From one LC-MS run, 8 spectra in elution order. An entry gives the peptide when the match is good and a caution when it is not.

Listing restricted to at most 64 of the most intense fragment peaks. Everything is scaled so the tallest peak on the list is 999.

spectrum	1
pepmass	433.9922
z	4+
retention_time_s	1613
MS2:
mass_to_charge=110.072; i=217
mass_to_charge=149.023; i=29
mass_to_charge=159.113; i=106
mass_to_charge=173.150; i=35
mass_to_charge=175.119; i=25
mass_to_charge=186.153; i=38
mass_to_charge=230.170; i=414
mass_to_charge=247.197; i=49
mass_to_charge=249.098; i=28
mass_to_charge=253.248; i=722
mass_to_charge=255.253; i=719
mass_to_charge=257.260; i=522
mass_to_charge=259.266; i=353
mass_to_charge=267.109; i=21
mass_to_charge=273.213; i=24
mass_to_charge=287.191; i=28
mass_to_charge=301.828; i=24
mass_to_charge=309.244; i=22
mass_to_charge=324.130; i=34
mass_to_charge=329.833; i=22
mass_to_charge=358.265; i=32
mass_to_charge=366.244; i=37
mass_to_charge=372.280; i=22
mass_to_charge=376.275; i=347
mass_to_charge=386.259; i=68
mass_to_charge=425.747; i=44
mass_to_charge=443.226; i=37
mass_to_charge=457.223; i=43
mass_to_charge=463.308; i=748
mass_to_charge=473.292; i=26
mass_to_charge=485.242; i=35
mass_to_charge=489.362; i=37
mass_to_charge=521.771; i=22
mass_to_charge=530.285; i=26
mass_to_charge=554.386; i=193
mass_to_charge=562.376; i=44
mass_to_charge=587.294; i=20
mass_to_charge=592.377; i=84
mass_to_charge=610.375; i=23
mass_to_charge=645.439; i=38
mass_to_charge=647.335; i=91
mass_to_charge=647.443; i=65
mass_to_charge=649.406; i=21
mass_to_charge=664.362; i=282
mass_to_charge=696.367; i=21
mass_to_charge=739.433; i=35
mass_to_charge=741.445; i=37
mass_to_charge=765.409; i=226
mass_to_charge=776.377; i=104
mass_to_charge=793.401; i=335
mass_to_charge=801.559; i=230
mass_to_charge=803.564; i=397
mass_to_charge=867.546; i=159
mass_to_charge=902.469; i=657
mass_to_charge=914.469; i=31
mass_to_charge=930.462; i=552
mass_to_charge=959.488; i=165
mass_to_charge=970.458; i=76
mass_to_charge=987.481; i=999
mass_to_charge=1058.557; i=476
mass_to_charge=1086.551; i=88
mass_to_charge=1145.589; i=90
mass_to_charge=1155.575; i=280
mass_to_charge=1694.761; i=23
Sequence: unidentified

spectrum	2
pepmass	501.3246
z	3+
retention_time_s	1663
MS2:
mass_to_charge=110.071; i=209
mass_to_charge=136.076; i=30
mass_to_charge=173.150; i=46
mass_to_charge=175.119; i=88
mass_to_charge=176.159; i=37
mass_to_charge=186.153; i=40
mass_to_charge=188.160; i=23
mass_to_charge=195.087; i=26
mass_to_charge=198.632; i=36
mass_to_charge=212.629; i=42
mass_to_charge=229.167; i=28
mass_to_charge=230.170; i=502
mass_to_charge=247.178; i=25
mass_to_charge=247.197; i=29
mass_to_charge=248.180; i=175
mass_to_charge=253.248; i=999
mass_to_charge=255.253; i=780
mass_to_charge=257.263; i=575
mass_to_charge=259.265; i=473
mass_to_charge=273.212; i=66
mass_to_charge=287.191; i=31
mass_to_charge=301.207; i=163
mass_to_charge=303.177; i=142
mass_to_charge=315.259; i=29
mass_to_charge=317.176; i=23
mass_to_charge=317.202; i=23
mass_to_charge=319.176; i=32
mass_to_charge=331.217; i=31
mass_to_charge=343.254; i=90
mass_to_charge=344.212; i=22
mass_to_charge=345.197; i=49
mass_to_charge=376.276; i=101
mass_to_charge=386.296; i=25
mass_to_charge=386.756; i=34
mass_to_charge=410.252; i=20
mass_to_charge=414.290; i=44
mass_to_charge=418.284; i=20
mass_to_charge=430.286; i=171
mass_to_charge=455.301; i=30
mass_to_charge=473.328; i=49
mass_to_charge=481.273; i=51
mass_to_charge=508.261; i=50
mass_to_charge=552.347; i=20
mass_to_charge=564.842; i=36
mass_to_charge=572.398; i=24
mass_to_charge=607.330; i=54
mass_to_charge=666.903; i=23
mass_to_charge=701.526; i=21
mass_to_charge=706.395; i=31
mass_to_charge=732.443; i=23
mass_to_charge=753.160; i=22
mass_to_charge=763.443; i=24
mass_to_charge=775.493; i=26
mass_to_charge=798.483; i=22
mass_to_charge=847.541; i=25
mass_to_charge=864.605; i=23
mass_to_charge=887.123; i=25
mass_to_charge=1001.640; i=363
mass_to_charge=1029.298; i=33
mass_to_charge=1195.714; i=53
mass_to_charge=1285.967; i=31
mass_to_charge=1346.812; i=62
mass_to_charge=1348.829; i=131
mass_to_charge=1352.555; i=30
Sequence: not identified

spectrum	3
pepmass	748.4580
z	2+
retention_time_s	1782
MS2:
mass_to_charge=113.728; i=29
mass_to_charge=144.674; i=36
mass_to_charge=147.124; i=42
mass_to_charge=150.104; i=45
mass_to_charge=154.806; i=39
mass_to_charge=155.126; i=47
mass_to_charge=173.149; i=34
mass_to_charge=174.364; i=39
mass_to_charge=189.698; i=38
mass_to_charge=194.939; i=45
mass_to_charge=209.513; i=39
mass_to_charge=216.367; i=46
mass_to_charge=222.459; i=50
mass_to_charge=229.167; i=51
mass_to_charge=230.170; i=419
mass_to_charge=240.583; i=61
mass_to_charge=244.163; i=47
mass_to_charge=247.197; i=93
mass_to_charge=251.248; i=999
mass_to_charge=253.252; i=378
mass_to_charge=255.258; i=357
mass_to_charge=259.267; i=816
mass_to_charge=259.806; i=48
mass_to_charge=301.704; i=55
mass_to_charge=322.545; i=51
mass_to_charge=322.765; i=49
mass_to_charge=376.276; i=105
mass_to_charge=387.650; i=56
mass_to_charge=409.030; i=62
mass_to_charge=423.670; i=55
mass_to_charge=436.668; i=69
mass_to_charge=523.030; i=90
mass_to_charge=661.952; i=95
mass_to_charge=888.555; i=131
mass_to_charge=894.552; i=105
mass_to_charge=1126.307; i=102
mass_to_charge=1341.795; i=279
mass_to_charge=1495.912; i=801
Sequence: unassigned

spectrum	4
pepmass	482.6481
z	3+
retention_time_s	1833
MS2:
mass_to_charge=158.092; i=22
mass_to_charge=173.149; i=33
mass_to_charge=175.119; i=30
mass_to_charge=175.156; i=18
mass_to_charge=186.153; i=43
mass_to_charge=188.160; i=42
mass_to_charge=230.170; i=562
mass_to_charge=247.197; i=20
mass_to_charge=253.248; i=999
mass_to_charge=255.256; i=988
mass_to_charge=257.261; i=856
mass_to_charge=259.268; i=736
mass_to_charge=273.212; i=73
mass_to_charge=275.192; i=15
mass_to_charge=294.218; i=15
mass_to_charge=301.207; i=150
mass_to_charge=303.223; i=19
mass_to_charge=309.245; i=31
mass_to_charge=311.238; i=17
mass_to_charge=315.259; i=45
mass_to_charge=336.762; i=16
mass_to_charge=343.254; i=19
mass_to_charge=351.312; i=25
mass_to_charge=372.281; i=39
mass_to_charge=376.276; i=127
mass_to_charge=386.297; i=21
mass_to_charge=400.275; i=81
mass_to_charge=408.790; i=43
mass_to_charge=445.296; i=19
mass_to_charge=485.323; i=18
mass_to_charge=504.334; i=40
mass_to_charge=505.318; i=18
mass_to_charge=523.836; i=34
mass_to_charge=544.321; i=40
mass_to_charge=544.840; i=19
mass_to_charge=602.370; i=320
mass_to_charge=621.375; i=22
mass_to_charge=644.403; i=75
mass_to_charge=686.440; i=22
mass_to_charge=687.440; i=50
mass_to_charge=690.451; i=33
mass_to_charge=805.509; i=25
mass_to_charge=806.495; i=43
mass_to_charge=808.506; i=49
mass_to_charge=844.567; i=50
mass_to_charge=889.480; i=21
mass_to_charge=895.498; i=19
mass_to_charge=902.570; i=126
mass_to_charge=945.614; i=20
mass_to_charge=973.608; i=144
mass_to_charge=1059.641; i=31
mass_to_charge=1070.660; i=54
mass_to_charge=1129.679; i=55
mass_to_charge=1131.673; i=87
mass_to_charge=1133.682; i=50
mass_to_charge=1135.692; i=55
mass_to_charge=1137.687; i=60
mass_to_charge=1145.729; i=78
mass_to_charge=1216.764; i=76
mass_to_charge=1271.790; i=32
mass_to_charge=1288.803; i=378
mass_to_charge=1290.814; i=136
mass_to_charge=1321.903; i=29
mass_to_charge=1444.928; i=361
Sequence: (tmt)-AVSK(tmt)PEK(tmt)
Confidence in the match: medium, 75%
Peak assignments: 230.170: tag ion; 273.212: a1; 301.207: b1; 372.281: a2; 376.276: y1; 400.275: b2; 505.318: y2; 523.836: y5^2; 602.370: y3; 844.567: b4; 1070.660: b6; 1145.729: y6

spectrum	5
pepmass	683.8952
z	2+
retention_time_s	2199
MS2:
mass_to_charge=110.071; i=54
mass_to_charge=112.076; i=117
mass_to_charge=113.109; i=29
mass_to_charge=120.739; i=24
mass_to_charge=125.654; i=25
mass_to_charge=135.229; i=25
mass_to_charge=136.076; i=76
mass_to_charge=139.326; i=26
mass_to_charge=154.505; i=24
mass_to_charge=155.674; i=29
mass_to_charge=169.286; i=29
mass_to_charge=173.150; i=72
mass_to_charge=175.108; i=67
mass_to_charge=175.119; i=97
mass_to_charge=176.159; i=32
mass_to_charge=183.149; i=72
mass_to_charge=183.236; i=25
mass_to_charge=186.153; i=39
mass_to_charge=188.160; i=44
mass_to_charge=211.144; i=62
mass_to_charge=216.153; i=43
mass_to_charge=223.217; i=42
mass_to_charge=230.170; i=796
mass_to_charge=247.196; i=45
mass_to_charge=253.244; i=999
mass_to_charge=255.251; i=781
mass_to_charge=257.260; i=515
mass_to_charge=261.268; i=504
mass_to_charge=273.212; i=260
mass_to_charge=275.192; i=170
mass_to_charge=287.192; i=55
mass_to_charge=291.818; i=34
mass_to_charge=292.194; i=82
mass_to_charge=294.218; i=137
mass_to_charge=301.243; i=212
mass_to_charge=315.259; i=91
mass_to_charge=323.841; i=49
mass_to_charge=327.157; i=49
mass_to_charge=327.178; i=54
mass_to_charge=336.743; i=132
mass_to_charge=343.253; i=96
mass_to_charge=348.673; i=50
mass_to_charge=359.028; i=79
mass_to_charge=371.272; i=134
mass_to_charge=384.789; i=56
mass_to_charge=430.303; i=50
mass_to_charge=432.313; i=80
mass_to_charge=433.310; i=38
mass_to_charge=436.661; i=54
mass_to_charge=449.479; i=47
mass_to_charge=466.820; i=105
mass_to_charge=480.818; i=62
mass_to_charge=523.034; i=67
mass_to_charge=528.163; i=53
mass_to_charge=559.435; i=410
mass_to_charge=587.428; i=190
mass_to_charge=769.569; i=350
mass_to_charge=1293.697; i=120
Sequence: not identified

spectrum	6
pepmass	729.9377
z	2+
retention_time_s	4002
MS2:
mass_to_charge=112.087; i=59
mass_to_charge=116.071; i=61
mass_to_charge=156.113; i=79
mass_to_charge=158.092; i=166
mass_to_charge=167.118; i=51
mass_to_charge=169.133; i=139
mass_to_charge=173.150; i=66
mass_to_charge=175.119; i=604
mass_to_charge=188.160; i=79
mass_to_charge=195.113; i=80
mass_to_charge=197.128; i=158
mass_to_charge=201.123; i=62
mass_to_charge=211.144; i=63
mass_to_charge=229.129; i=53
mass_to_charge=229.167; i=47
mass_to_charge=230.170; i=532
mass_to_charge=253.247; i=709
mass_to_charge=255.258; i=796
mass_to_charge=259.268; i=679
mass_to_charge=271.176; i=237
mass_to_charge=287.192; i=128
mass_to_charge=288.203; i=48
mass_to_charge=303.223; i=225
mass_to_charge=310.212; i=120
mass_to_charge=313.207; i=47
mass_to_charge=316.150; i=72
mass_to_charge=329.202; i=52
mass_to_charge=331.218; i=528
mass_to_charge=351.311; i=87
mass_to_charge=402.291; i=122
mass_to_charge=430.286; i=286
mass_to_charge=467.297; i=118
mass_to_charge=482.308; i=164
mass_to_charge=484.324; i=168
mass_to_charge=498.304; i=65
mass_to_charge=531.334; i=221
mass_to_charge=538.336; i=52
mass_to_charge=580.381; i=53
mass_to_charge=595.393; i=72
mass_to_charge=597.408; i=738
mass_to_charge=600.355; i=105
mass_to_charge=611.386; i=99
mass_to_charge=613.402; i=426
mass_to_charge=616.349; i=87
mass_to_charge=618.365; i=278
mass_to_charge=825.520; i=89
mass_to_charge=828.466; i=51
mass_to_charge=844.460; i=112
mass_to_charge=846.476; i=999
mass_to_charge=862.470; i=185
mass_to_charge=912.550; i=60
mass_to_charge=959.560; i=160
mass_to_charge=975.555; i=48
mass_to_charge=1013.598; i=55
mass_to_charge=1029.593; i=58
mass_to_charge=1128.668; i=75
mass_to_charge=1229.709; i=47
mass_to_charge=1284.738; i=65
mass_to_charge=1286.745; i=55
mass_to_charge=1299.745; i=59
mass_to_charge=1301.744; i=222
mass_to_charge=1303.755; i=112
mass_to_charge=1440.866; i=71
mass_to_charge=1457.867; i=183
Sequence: (tmt)-TIRYPDPVIR
Confidence in the match: medium, 70%
Peak assignments: 112.087: R-NH3 immonium; 158.092: y1-NH3; 175.119: y1; 230.170: tag ion; 271.176: y2-NH3; 288.203: y2; 303.223: a1; 331.218: b1; 467.297: y4-NH3; 484.324: y4; 975.555: b6

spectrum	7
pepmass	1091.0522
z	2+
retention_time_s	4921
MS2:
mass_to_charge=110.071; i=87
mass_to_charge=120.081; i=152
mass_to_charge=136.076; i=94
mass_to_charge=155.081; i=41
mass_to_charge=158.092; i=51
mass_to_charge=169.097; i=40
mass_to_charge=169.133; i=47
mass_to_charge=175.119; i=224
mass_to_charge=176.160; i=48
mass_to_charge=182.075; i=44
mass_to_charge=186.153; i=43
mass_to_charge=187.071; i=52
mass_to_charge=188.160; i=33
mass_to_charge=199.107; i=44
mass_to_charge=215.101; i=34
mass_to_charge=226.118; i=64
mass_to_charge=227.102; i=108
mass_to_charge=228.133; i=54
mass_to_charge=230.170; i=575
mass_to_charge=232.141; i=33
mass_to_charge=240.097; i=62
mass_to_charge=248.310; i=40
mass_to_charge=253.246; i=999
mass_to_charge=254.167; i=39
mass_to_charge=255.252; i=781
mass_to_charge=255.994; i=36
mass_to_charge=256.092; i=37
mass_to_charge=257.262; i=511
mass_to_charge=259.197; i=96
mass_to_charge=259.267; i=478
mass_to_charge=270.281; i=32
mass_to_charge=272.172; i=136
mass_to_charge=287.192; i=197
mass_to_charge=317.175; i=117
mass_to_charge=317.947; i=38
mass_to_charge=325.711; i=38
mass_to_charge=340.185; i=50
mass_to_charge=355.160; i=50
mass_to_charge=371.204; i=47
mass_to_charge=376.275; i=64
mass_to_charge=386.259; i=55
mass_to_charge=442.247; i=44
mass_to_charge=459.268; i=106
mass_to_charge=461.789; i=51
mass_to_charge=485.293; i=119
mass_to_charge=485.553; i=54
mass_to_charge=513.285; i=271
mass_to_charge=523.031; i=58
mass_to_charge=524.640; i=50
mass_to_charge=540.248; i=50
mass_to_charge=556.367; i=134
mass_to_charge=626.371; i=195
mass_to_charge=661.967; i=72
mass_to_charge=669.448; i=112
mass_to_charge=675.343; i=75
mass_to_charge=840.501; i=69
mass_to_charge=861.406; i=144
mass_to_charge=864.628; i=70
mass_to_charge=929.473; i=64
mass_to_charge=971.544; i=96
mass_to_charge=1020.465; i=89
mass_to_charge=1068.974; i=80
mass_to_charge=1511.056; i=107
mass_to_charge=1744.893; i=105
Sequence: (tmt)-GPELLTM(ox)WFGESEANVR
Confidence in the match: fairly high, 85%
Peak assignments: 120.081: F immonium; 158.092: y1-NH3; 175.119: y1; 230.170: tag ion; 259.197: a1; 287.192: b1; 340.185: int. PEL; 371.204: y3-NH3; 459.268: y4; 485.293: a3; 513.285: b3; 626.371: b4; 675.343: y6; 840.501: b6; 861.406: y8

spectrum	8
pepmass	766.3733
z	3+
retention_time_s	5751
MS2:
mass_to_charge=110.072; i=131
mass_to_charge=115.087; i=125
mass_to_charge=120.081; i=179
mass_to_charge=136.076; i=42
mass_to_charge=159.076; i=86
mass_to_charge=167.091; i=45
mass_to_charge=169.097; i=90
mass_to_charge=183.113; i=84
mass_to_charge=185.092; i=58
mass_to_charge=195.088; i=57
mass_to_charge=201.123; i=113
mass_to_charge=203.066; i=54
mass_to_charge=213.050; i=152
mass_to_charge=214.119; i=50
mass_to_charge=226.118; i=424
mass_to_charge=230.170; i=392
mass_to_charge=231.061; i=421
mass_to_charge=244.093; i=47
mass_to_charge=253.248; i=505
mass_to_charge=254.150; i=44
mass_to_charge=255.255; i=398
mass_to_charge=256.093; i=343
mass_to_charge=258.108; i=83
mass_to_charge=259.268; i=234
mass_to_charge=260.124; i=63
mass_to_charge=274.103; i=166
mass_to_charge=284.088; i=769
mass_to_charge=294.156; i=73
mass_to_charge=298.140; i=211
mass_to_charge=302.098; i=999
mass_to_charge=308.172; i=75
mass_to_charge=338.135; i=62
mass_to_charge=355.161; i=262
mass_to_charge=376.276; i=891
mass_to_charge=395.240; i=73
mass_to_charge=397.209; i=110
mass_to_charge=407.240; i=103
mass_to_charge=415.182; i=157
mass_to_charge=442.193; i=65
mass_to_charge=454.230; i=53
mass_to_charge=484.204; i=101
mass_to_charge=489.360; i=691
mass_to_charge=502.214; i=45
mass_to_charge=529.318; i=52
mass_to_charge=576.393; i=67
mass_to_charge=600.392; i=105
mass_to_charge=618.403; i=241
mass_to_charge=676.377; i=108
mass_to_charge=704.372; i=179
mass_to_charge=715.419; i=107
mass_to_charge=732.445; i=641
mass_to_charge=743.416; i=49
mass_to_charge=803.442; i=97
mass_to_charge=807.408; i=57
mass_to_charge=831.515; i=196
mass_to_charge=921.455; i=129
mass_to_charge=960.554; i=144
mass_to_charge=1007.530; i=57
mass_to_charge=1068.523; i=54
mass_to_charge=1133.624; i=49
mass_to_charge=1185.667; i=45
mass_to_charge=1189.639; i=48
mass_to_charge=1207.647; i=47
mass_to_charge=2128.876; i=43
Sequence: [+229.1629]-AVEYDNFIEC[+45.9877]C[+45.9877]LTVK[+229.1629]
Confidence in the match: low, 40%
Peak assignments: 120.081: F immonium; 136.076: Y immonium; 230.170: tag ion; 376.276: y1; 529.318: b3; 576.393: y3; 807.408: b5; 921.455: b6; 1068.523: b7

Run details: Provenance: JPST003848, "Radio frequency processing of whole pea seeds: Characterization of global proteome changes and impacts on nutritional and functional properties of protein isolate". Sample origin: Lathyrus oleraceus subsp. oleraceus. Experimental condition: material: seed protein isolate. The protease used was trypsin. MS instrument: Q Exactive.